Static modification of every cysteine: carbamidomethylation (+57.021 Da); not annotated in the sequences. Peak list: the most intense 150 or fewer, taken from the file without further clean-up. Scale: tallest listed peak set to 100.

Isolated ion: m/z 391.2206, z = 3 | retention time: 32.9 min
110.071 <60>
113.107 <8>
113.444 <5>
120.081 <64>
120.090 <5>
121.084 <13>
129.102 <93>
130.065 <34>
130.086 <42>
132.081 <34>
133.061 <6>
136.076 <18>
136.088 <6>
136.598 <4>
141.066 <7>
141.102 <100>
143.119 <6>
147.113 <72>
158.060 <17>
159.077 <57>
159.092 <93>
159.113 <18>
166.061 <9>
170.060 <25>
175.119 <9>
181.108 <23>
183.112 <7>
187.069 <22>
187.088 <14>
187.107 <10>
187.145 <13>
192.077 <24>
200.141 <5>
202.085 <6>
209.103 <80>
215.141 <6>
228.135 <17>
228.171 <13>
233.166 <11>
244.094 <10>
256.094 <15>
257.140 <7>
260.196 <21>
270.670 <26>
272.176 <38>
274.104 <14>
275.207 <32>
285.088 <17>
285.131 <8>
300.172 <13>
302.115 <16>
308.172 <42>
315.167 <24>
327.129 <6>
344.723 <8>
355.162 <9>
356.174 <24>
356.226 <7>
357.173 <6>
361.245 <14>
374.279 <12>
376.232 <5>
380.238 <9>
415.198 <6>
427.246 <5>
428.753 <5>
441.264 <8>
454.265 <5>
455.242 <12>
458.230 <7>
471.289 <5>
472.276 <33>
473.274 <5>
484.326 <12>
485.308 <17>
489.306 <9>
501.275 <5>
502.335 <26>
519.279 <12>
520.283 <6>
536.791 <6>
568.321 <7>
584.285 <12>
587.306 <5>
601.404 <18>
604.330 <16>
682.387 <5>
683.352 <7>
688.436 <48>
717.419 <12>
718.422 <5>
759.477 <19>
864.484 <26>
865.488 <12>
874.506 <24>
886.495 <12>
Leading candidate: VAHFIDQTLK
Certainty: high
Elemental formula: C54H86N14O15
Calculated monoisotopic mass: 1170.6397 Da
Share of listed intensity explained: 33%
Backbone bonds with an ion: 9 of 9
Protein's organism: Homo sapiens
Cleavage: one end was not made by the enzyme
Residues whose order the peaks leave open: none
Peak labels: y1 147.113, y2 260.196, y3 361.245, y4 489.306, y5 604.330, y6 717.419, y7 864.484, y8^2 501.275, y9^2 536.791, b3 308.172, b4 455.242, b5 568.321, b6 683.352, y1-18 129.102, y1-17 130.086, y4-18 471.289, y4-17 472.276, y5-17 587.306, a2 143.119, a4 427.246, int(AHF) 356.174, imm H 110.071, imm F 120.081, imm F+i 121.084, y6+i 718.422, y7+i 865.488

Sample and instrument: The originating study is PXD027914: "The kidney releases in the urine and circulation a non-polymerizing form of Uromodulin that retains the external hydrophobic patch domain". Sample organism: Homo sapiens. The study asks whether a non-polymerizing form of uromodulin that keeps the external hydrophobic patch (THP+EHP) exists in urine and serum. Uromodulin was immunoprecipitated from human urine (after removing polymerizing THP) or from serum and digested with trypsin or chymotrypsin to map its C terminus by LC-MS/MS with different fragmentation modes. Conditions of this sample: material: urine; method: Orbitrap Exploris 480, FAIMS 3 compensation voltages, 180 min gradient. Protein cleavage by trypsin. The data were collected using HCD fragmentation.